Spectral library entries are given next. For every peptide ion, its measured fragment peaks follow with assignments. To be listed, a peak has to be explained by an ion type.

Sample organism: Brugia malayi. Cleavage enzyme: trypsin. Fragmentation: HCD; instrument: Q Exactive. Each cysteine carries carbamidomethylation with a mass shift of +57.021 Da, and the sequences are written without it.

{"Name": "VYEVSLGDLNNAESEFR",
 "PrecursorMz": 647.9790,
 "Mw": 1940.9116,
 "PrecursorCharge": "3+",
 "ms2": [[966.425,10.8,"y8+"],[949.397,8.6,"y8-NH3+"],[863.411,4.3,"b8+"],[852.381,10.8,"y7+"],[835.354,5.2,"y7-NH3+"],[738.339,20.4,"y6+"],[667.301,38.5,"y5+"],[538.260,35.0,"y4+"],[491.247,6.1,"b4+"],[451.229,5.7,"y3+"],[392.180,24.7,"b3+"],[373.171,5.9,"int. SLGD"],[322.186,33.6,"y2+"],[305.160,9.3,"y2-NH3+"],[293.112,15.5,"int. YE"],[286.138,9.6,"int. LGD"],[265.117,6.1,"int. YE-CO"],[263.138,32.6,"b2+"],[258.144,4.5,"int. SLG"],[240.133,6.5,"int. SLG-H2O"],[235.143,60.7,"a2+"],[229.118,8.0,"int. EV"],[229.092,4.5,"int. NN"],[228.133,3.8,"int. LN"],[217.081,4.4,"int. ES"],[211.107,5.7,"int. EV-H2O"],[201.122,22.9,"int. SL"],[201.086,3.8,"int. AE"],[199.071,5.5,"int. ES-H2O"],[189.086,3.3,"int. ES-CO"],[187.107,4.3,"int. VS"],[183.112,13.7,"int. SL-H2O"],[175.118,29.5,"y1+"],[173.128,24.2,"int. SL-CO"],[173.091,3.3,"int. AE-CO"],[171.112,4.0,"int. LG"],[169.096,3.8,"int. VS-H2O"],[158.092,14.6,"y1-NH3+"],[136.075,100.0,"imm Y"],[120.080,40.7,"imm F"],[102.055,11.7,"imm E"]]}
Conf.: 99%

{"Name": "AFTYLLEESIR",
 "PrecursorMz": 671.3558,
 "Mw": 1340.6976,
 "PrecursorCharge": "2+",
 "ms2": [[1123.590,16.9,"y9+"],[1022.545,15.6,"y8+"],[859.482,27.4,"y7+"],[746.399,37.8,"y6+"],[662.842,5.2,"precursor-NH3++"],[662.347,5.1,"precursor-H2O++"],[633.316,20.5,"y5+"],[504.273,12.0,"y4+"],[465.209,6.8,"b4-H2O+"],[378.199,7.8,"int. TYL"],[375.233,10.5,"y3+"],[320.158,10.4,"b3+"],[302.147,11.7,"b3-H2O+"],[288.201,5.2,"y2+"],[271.173,4.5,"y2-NH3+"],[265.116,12.5,"int. TY"],[259.090,4.4,"int. EE"],[249.121,4.6,"int. FT"],[247.106,6.5,"int. TY-H2O"],[243.132,8.9,"int. LE"],[237.122,26.1,"int. TY-CO"],[231.111,7.4,"int. FT-H2O"],[227.173,5.1,"int. LL"],[221.127,7.3,"int. FT-CO"],[219.111,19.2,"b2+"],[215.137,8.3,"int. LE-CO"],[201.122,12.6,"int. SI"],[199.179,6.5,"int. LL-CO"],[191.116,36.5,"a2+"],[183.111,4.2,"int. SI-H2O"],[175.118,19.3,"y1+"],[173.127,23.8,"int. SI-CO"],[158.091,6.2,"y1-NH3+"],[136.075,51.4,"imm Y"],[120.080,100.0,"imm F"],[102.055,9.5,"imm E"]]}
Conf.: 99%